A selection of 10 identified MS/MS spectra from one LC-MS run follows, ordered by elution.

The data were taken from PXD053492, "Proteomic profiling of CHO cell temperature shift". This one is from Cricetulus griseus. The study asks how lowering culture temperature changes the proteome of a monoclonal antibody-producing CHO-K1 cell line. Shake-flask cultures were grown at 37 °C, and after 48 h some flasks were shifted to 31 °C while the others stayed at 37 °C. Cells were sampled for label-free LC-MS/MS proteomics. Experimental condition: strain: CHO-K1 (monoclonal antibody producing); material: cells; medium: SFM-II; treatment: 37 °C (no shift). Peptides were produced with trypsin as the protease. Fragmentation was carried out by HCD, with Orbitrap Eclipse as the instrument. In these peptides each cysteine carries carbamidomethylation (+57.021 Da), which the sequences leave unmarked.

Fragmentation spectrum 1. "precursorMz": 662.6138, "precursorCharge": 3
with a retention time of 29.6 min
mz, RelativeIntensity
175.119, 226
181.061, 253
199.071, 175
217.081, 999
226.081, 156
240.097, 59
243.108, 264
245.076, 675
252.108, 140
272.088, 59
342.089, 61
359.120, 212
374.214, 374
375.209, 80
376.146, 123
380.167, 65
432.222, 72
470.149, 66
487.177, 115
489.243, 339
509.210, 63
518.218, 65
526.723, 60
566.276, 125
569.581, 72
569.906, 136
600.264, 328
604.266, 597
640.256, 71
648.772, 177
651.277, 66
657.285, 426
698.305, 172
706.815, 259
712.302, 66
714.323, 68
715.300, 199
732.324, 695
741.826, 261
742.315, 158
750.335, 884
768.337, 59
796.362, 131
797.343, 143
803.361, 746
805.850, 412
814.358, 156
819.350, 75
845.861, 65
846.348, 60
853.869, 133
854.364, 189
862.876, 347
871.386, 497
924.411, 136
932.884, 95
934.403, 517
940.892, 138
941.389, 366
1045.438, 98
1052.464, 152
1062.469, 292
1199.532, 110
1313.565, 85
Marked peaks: 175.119 (y1), 217.081 (a2), 243.108 (internal NQ), 245.076 (b2), 252.108 (internal NH), 342.089 (b3-NH3), 359.120 (b3), 374.214 (y3), 380.167 (internal NHQ), 470.149 (b4-NH3), 487.177 (b4), 489.243 (y4), 526.723 (b9++), 600.264 (y10++), 604.266 (y5), 648.772 (y11-NH3++), 657.285 (y11++), 698.305 (y12-NH3++), 706.815 (y12++), 714.323 (y6-H2O), 715.300 (y6-NH3), 732.324 (y6), 741.826 (y13-NH3++), 750.335 (y13++), 803.361 (y7), 805.850 (y14-NH3++), 814.358 (y14++), 862.876 (y15-NH3++), 871.386 (y15++), 934.403 (y8), 1045.438 (y9-NH3), 1062.469 (y9), 1199.532 (y10), 1313.565 (y11)
Candidate: DENQSVNHQMAQDDAQR
Conf.: 99%
Modified residues: none
Precursor mass error: -4.9 ppm
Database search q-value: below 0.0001

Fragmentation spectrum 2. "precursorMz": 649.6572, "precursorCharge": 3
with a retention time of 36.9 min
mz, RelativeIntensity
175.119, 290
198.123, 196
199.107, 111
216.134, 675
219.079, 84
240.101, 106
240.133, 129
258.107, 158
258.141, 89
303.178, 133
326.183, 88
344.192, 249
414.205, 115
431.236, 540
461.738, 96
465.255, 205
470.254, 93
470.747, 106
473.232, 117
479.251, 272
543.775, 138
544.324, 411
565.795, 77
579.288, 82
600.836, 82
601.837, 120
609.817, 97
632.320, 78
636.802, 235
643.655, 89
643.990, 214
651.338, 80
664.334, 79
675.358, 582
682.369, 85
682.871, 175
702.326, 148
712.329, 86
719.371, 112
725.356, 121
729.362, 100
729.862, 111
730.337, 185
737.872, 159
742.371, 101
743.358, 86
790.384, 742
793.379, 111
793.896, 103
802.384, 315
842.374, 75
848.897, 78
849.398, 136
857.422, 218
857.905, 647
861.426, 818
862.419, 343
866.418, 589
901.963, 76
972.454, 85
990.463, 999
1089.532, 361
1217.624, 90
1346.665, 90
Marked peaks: 175.119 (y1), 198.123 (b2-H2O), 199.107 (b2-NH3), 216.134 (b2), 258.107 (internal QE), 303.178 (y2), 326.183 (b3-H2O), 344.192 (b3), 414.205 (y3-NH3), 431.236 (y3), 470.254 (b8-H2O++), 470.747 (b8-NH3++), 473.232 (b4), 479.251 (b8++), 543.775 (b9++), 544.324 (y4), 579.288 (b10++), 636.802 (b11++), 643.655 (precursor-H2O+++), 643.990 (precursor-NH3+++), 675.358 (y5), 702.326 (b12++), 712.329 (b6-H2O), 729.362 (y12-NH3++), 729.862 (y12-NH3++ isotope), 730.337 (b6), 737.872 (y12++), 790.384 (y6), 793.379 (y13-H2O++), 802.384 (y13++), 857.422 (y14-H2O++), 857.905 (y14-NH3++), 861.426 (y7), 866.418 (y14++), 972.454 (y8-H2O), 990.463 (y8), 1089.532 (y9), 1217.624 (y10), 1346.665 (y11)
Candidate: SKQEQEKVEADMIQQR
Conf.: 99%
Modified residues: none
Precursor mass error: -1.5 ppm
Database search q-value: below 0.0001

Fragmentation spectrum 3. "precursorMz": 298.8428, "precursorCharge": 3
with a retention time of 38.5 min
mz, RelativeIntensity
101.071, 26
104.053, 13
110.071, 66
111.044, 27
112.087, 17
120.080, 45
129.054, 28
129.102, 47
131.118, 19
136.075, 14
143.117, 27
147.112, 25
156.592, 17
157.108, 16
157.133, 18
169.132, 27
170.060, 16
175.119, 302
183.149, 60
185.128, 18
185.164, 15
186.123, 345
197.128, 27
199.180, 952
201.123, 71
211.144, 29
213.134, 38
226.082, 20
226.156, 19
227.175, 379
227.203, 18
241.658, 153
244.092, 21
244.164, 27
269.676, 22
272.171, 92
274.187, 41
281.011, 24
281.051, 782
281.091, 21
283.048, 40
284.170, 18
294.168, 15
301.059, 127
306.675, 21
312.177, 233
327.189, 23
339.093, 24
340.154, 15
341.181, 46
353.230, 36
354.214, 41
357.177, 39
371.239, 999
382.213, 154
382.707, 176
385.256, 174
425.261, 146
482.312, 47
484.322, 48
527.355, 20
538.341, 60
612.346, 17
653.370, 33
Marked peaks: 101.071 (immonium Q), 110.071 (immonium H), 112.087 (immonium R-NH3), 156.592 (y2++), 157.108 (y1-H2O), 175.119 (y1), 213.134 (y3++), 269.676 (y4++), 294.168 (y2-H2O), 312.177 (y2), 327.189 (y5++), 357.177 (b3), 382.213 (y6-H2O++), 382.707 (y6-NH3++), 425.261 (y3), 538.341 (y4), 653.370 (y5)
Candidate: LQDLIHR
Conf.: 99%
Modified residues: none
Precursor mass error: -1.9 ppm
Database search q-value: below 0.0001

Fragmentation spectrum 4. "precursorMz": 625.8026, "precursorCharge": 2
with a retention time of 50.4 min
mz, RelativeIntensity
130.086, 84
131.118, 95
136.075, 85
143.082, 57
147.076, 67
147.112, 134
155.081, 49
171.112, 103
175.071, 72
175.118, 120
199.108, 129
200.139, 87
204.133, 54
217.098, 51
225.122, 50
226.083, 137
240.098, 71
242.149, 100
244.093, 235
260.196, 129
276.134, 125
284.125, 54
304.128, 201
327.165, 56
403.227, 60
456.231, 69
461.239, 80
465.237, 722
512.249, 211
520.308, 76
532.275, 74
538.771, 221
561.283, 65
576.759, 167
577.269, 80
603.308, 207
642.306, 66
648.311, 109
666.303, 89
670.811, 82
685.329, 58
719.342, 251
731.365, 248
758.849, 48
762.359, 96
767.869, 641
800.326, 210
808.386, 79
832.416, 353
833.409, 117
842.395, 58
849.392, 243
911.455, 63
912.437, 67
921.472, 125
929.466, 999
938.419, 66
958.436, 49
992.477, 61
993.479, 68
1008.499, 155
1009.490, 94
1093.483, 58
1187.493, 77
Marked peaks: 147.076 (a2), 171.112 (internal PT-CO), 175.071 (b2), 175.118 (y1), 199.108 (internal PT), 304.128 (b3-H2O), 327.165 (internal PTQ), 403.227 (y3), 456.231 (y8-H2O++), 465.237 (y8++), 532.275 (y4), 538.771 (y9++), 603.308 (y5), 719.342 (b7), 731.365 (y6), 832.416 (y7), 911.455 (y8-H2O), 912.437 (y8-NH3), 929.466 (y8)
Candidate: SSFPTQAEVER
Conf.: 99%
Modified residues: none
Precursor mass error: -2.6 ppm
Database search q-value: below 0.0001

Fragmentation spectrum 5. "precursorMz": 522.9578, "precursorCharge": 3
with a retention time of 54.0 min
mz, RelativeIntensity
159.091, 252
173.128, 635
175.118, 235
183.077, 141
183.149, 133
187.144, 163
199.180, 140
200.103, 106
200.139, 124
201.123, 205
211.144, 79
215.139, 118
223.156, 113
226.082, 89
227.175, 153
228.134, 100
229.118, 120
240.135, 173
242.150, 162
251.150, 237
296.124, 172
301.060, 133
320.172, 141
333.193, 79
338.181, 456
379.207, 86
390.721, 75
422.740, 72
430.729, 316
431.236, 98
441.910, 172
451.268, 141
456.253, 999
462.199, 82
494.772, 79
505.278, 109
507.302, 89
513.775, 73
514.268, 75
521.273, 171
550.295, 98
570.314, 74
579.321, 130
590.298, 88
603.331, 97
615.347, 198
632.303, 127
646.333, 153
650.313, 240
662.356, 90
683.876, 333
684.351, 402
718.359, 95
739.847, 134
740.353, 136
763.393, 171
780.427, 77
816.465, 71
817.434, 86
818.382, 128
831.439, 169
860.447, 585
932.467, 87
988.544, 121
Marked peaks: 159.091 (immonium W), 173.128 (a2), 183.149 (internal PL-CO), 201.123 (b2), 211.144 (internal PL), 223.156 (internal LH-CO), 242.150 (internal LQ), 251.150 (internal LH), 320.172 (b3-H2O), 333.193 (y2), 338.181 (b3), 379.207 (internal HLQ), 430.729 (y7++), 451.268 (b4), 456.253 (y11+++), 494.772 (y8++), 507.302 (internal HLQK), 521.273 (y4), 550.295 (y9-NH3++), 579.321 (b5), 615.347 (y10++), 632.303 (y5-H2O), 650.313 (y5), 683.876 (y11++), 763.393 (y6), 860.447 (y7), 988.544 (y8)
Candidate: SLHLQKPLESTWK
Conf.: 99%
Modified residues: none
Precursor mass error: -3.2 ppm
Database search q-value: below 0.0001

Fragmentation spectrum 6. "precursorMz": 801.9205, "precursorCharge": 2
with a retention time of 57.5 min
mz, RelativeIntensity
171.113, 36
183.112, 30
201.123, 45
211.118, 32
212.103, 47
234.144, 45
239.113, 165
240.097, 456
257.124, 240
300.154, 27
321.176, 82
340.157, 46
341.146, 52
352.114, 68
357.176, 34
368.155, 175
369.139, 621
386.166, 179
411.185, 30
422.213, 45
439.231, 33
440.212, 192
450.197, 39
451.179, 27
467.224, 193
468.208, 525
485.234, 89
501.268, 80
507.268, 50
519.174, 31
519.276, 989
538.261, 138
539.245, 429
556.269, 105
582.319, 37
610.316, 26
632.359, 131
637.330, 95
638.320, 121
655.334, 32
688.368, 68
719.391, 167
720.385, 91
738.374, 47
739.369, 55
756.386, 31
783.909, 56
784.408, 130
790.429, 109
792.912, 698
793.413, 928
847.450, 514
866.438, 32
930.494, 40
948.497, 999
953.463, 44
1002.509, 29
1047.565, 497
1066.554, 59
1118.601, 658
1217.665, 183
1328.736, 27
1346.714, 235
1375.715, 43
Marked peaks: 171.113 (internal VA), 183.112 (internal VT-H2O), 201.123 (internal VT), 234.144 (y2), 239.113 (b2-H2O), 240.097 (b2-NH3), 257.124 (b2), 300.154 (internal EVA), 321.176 (y3), 357.176 (internal QEV), 368.155 (b3-H2O), 369.139 (b3-NH3), 386.166 (b3), 467.224 (b4-H2O), 468.208 (b4-NH3), 485.234 (b4), 501.268 (y5-H2O), 519.276 (y5), 538.261 (b5-H2O), 539.245 (b5-NH3), 556.269 (b5), 632.359 (y6), 637.330 (b6-H2O), 655.334 (b6), 719.391 (y7), 738.374 (b7-H2O), 756.386 (b7), 790.429 (y8), 792.912 (precursor-H2O++), 793.413 (precursor-H2O++ isotope), 847.450 (y9), 866.438 (b9-H2O), 930.494 (y10-H2O), 948.497 (y10), 953.463 (b10-H2O), 1047.565 (y11), 1066.554 (b11-H2O), 1118.601 (y12), 1217.665 (y13), 1346.714 (y14)
Candidate: QQEVAVTGASLPTSSK
Conf.: 99%
Modified residues: none
Precursor mass error: +0.2 ppm
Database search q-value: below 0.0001

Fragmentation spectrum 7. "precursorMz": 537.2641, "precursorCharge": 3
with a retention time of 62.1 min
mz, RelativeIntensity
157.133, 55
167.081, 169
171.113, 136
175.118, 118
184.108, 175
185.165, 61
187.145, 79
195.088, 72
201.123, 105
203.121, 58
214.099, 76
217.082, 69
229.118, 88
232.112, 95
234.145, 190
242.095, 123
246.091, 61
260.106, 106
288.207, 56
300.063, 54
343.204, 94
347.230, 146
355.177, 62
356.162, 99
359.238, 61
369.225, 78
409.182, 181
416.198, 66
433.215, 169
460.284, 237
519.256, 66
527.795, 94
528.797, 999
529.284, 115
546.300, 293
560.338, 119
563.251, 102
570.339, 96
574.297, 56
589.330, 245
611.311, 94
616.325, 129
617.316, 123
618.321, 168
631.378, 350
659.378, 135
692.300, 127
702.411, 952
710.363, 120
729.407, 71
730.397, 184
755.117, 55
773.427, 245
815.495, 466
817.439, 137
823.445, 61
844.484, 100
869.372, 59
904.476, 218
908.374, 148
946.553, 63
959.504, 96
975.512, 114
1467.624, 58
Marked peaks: 175.118 (y1), 195.088 (b2), 288.207 (y2), 343.204 (y6-NH3++), 359.238 (y3), 409.182 (b4), 460.284 (y4), 563.251 (b6), 589.330 (y5), 692.300 (b7), 702.411 (y6), 817.439 (y7), 908.374 (b9)
Candidate: GHVDPGETDLETALR
Conf.: 99%
Modified residues: none
Precursor mass error: -2.4 ppm
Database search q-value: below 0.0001
Another precursor seems to contribute: QMIAANVLSK, charge 2, m/z 537.80; its peaks: 234.145 (y2), 260.106 (b2), 347.230 (y3), 560.338 (y5), 631.378 (y6), 815.495 (y8)

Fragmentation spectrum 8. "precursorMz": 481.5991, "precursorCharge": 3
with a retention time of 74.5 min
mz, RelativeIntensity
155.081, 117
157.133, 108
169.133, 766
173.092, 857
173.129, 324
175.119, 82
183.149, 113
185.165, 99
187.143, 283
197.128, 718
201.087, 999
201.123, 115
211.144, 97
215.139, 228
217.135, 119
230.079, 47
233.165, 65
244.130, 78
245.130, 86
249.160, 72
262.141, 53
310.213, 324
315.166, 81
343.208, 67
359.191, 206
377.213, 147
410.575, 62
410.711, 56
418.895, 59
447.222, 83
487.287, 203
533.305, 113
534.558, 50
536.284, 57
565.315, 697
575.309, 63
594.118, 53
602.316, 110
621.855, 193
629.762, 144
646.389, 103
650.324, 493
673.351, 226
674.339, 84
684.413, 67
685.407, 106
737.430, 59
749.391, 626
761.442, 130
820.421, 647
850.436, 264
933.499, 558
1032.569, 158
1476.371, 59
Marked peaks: 169.133 (internal PV-CO), 173.092 (a2), 183.149 (internal LP-CO), 197.128 (internal PV), 201.087 (b2), 211.144 (internal LP), 244.130 (y2-H2O), 262.141 (y2), 310.213 (internal LPV), 315.166 (internal ADK), 359.191 (y3), 377.213 (y10+++), 410.711 (y7++), 447.222 (internal IFAD), 487.287 (y4), 565.315 (y10++), 602.316 (y5), 621.855 (y11++), 673.351 (y6), 820.421 (y7), 933.499 (y8), 1032.569 (y9)
Candidate: AELPVIFADKPDK
Conf.: 99%
Modified residues: none
Precursor mass error: -4.3 ppm
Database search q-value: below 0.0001

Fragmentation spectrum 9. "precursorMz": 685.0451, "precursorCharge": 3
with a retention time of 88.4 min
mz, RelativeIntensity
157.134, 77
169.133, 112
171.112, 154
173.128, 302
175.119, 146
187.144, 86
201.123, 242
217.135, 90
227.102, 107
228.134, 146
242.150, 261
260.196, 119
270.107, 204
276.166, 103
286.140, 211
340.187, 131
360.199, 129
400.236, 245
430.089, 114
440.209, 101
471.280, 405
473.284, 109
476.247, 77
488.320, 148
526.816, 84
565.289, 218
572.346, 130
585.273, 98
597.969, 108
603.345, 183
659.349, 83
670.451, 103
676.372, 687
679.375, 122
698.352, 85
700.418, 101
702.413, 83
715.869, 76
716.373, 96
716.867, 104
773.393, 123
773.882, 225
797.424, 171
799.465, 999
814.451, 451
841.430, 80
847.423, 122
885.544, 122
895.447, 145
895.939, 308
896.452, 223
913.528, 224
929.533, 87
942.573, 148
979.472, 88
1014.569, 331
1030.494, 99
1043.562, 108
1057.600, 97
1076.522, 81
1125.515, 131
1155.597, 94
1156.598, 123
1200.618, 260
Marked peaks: 175.119 (y1), 242.150 (b2), 400.236 (y7++), 488.320 (y4), 603.345 (y5), 679.375 (precursor-NH3+++), 702.413 (y6), 799.465 (y7), 1155.597 (b10), 1156.598 (b10 isotope)
Candidate: LQNEDKIISNVPVDSLIR
Conf.: 90%
Modified residues: none
Precursor mass error: -3.9 ppm
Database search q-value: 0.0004

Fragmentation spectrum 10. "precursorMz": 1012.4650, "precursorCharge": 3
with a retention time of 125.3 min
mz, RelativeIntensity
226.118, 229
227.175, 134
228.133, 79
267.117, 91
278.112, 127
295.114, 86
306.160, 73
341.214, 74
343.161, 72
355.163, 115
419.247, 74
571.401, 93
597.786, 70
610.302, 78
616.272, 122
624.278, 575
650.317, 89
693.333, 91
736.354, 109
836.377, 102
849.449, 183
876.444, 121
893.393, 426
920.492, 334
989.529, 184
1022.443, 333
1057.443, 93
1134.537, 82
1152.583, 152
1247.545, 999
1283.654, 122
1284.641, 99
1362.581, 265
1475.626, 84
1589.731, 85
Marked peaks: 226.118 (internal PQ), 227.175 (b2), 228.133 (internal NL), 267.117 (internal YM-CO), 278.112 (internal YN), 295.114 (internal YM), 306.160 (y2), 343.161 (internal NLD), 355.163 (internal PQE), 419.247 (y3), 624.278 (y11++), 650.317 (y5), 836.377 (y7), 876.444 (b9), 893.393 (y8), 989.529 (b10), 1022.443 (y9), 1152.583 (b11), 1247.545 (y11), 1283.654 (b12), 1362.581 (y12), 1589.731 (y14)
Candidate: LLVGASDGYLYMYNLDPQEGGECALMR
Conf.: 99%
Modified residues: only the fixed ones
Precursor mass error: -4.7 ppm
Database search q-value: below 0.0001